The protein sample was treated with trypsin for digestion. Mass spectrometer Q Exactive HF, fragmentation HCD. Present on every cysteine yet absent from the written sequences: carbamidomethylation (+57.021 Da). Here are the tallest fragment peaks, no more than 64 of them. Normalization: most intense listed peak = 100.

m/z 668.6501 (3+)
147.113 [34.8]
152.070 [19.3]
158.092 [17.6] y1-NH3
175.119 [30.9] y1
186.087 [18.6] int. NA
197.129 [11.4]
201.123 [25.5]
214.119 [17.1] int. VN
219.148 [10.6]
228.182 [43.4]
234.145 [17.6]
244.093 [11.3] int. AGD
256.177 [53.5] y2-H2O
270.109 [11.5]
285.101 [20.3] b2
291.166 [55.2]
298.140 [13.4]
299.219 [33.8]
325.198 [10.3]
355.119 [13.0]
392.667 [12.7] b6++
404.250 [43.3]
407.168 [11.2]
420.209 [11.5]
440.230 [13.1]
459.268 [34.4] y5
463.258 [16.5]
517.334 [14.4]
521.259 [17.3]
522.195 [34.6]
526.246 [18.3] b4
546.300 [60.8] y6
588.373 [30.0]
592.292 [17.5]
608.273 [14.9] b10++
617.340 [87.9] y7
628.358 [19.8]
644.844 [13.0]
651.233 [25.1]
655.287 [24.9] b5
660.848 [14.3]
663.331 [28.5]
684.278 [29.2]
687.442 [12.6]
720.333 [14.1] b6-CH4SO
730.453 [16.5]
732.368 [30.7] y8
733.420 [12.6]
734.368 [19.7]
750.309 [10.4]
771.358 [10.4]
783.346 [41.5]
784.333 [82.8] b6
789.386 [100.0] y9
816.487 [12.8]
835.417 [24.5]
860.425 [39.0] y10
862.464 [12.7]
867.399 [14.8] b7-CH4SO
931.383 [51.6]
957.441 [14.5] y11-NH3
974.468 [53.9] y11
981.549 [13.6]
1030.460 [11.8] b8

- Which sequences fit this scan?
  HM[Oxidation]LQEEFVNAGDASGAGVR
Conf.: 0.99

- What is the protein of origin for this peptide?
  Mitochondrial Ribosomal Protein, Small (mrps-30, O61818, Caenorhabditis elegans), residues 69 to 87.

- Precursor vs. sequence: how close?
  Calculated m/z 668.6462 implies an error of +5.9 ppm.